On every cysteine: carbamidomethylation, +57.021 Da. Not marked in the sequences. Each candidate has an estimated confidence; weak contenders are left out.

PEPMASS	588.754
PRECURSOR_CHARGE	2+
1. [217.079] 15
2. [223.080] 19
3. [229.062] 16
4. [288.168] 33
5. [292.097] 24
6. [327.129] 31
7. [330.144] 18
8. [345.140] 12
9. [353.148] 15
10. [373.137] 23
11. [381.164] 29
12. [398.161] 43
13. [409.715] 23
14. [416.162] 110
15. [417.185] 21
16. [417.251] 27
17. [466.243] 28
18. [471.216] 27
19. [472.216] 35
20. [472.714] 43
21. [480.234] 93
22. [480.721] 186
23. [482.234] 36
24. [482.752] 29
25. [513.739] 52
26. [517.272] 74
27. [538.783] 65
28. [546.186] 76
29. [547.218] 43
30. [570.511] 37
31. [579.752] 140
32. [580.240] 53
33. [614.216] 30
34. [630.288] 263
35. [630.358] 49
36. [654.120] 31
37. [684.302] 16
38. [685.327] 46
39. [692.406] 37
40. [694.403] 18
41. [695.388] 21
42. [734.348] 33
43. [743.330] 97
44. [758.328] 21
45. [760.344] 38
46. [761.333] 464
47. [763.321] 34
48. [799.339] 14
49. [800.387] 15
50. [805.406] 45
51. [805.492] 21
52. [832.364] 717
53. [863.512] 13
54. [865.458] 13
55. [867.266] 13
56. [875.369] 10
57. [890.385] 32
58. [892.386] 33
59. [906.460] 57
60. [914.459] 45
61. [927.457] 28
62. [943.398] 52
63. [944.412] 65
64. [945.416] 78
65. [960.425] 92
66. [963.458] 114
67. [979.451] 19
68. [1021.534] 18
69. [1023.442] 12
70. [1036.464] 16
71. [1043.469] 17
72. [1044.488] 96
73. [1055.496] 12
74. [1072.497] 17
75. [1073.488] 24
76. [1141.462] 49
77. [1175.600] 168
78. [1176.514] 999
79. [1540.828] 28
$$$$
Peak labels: 832.364 [y6+], 761.333 [y5+], 630.288 [y4+], 480.721 [y7++], 579.752 [precursor-H2O++], 416.162 [y3+], 743.330 [b6-H2O+], 960.425 [y7+], 580.240 [precursor-NH3++], 943.398 [y7-NH3+], 547.218 [b5+], 398.161 [b4-H2O+], 890.385 [b7+], 327.129 [b3-H2O+], 381.164 [y5++], 1043.469 [y8-H2O+], 217.079 [b2+], 345.140 [b3+]
Best match: DTQAMK[+86.0368]EMH (prob. 90%)
PTMs: hydroxyisobutyrylation on K6
Formula: C47H77N13O18S2
Matched intensity: 43%
Bonds covered: 6 of 8
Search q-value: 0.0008
Measured neutral mass: 1175.493 Da
Residues whose order the peaks leave open: D1-T2, M8-H9

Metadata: organism=Mus musculus. Conditions of this sample: material: kidney. Protein cleavage by trypsin. Analysis was carried out on timsTOF Pro. Peaks come from MaxQuant's processed lists, in which most multiply charged fragments are given as 1+.